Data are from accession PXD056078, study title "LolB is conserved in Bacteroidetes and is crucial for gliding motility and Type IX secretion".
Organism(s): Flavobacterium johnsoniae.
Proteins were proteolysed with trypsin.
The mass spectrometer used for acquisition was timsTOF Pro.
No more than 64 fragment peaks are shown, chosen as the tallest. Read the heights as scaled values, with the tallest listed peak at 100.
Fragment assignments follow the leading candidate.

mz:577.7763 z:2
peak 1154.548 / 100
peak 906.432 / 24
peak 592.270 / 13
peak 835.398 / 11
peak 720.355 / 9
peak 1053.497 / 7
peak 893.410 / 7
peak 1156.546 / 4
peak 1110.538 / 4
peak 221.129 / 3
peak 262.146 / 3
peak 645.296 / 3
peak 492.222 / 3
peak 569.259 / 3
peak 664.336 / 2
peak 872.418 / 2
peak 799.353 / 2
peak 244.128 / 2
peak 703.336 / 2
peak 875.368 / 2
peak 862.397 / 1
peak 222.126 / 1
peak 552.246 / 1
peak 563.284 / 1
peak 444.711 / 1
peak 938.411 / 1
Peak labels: 1154.548 [precursor], 906.432 [y8], 592.270 [y5], 835.398 [y7], 720.355 [y6], 1053.497 [y9], 893.410 [b8], 221.129 [a2], 262.146 [y2], 569.259 [precursor-NH3^2+], 664.336 [b6], 244.128 [int DK], 703.336 [y6-NH3], 563.284 [b5], 444.711 [y8-H2O^2+]
Candidate: TFADKTNDSR (0.99)
PTMs: none | Chemical formula: C47H75N15O19 | Precursor mass error: +1.5 ppm